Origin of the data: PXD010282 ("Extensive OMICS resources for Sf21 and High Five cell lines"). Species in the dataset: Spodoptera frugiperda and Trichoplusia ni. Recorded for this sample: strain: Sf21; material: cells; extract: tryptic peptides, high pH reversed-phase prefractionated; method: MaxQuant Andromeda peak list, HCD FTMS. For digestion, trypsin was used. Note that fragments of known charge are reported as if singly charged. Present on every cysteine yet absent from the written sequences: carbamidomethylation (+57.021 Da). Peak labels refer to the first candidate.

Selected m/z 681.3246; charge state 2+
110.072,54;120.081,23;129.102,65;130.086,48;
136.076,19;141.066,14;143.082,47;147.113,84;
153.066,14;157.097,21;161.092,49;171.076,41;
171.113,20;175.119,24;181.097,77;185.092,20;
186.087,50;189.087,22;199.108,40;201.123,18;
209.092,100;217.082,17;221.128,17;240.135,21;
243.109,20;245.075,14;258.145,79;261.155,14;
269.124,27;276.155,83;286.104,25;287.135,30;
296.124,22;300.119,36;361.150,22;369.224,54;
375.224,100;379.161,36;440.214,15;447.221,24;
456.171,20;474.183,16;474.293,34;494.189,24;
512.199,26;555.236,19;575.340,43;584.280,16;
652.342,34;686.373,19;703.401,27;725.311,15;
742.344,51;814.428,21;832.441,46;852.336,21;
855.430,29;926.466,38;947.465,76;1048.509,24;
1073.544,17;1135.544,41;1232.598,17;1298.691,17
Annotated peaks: 147.113 [y1 +K]; 276.155 [y2 +E]; 375.224 [y3 +V]; 474.293 [y4 +V]; 575.340 [y5 +T]; 703.401 [y6 +Q]; 832.441 [y7 +E]; 947.465 [y8 +D]; 1048.509 [y9 +T]; 1135.544 [y10 +S]; 1232.598 [y11 +P]; 129.102 [y1-H2O]; 130.086 [y1-NH3]; 258.145 [y2-H2O]; 686.373 [y6-NH3]; 814.428 [y7-H2O]; 209.092 [b2-H2O]; 296.124 [b3-H2O]; 512.199 [b5-H2O]; 199.108 [a2]; 157.097 [int PS-CO]; 161.092 [int ST-CO]; 171.076 [int ST-H2O]; 185.092 [int PS]; 189.087 [int ST]; 201.123 [int TV]; 217.082 [int TD]; 245.075 [int DE]; 474.183 [int TDEQ]
Putative peptide: EPSTDEQTVVEK
Confidence in the match: 0.99
Modified residues: none | Calculated mass: 1360.6358 Da | Precursor mass error: -0.8 ppm | Explained intensity: 55% | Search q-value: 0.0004 | Source protein: Coiled-coil domain-containing protein 22 homolog (LOC118263310, A0A2H1VLL3) | Residues: 201-212 | Organism: Spodoptera frugiperda